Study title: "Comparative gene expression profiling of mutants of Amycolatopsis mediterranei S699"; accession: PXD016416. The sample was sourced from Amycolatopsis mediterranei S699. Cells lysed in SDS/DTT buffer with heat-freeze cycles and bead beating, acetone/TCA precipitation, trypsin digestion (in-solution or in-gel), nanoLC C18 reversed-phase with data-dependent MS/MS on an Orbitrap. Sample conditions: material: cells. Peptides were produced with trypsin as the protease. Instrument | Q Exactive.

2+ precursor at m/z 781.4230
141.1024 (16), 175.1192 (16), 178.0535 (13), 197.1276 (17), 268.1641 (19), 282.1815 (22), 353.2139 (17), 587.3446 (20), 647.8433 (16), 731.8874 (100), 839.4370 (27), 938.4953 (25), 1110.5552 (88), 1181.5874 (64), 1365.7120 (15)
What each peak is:
175.12 → y1
197.13 → b2
268.16 → b3
282.18 → internal PAL
587.34 → y5
647.84 → y12++
731.89 → y14++
839.44 → y7
938.50 → y8
1110.56 → y10
1181.59 → y11
1365.71 → y13
Candidate peptides:
1) VPALAGDVHDLEGLR 0.99
Chemical formula: C68H112N20O22; Mass error: +3.5 ppm; Intensity explained: 90%; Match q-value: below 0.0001; Protein match: Anion-transporting ATPase (RAM_45415, A0A9R0UE75); Residues: 351-365; Species: Amycolatopsis mediterranei; Neutral mass: 1560.831 Da